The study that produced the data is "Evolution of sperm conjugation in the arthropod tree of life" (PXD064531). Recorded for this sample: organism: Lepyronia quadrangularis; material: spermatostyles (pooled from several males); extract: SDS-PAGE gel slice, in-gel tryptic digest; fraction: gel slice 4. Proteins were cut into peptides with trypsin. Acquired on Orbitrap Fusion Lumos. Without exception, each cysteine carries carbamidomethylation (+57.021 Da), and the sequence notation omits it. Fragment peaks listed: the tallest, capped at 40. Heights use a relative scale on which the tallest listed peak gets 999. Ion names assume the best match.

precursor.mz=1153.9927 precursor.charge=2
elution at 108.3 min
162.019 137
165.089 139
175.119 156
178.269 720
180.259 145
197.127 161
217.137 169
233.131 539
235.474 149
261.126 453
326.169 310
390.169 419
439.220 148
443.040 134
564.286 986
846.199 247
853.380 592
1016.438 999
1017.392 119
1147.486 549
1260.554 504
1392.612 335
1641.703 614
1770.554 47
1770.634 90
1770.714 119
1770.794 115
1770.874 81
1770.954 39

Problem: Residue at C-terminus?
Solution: Arginine (R)

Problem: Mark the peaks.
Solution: 175.119 y(1), 564.286 y(4), 853.380 y(7), 1016.438 y(8), 1147.486 y(9), 1260.554 y(10), 1641.703 y(13), 261.126 b(2), 390.169 b(3), 197.127 b(2)-CH4SO, 326.169 b(3)-CH4SO, 233.131 a(2)

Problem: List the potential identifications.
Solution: M[Oxidation]LEFESYMLMYSSDNQFR (confidence 99%)

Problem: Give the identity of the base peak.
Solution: Ion y(8) is the peak at m/z 1016.438: the last 8 residues (YSSDNQFR), charge 1+.

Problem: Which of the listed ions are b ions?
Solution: b2 and b3.

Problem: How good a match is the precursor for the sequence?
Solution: m/z calculated: 1153.9920. Resulting error: +0.6 ppm.

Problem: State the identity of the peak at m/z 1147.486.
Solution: Peak at m/z 1147.486, assigned y(9): the last 9 residues (MYSSDNQFR), charge 1+.